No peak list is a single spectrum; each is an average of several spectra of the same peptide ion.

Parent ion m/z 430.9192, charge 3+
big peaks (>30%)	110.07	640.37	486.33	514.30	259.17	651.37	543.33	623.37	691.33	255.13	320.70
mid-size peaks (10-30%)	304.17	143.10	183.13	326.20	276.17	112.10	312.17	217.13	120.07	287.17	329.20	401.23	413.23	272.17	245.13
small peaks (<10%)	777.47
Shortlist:
#1 RFPLHPLTGPR, probability 99%
Modifications: none | Elemental formula: C60H95N19O13 | Calculated monoisotopic mass: 1289.7357 Da | Cleavages seen: 7 of 10 | Order taken from the database: R1-F2, L7-T8, P10-R11
Peak labels: y2 at 272.17 | y3 at 329.20 | y5 at 543.33 | y6 at 640.37 | y6^2+ at 320.70 | y7 at 777.47 | b2 at 304.17 | b3 at 401.23 | b4 at 514.30 | b5 at 651.37 | b5^2+ at 326.20 | y3-NH3 at 312.17 | y4-NH3 at 413.23 | y6-NH3 at 623.37 | internal-FP-CO at 217.13 | internal-FP at 245.13

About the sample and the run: The sample was taken from Rattus norvegicus. Frag. method: CID.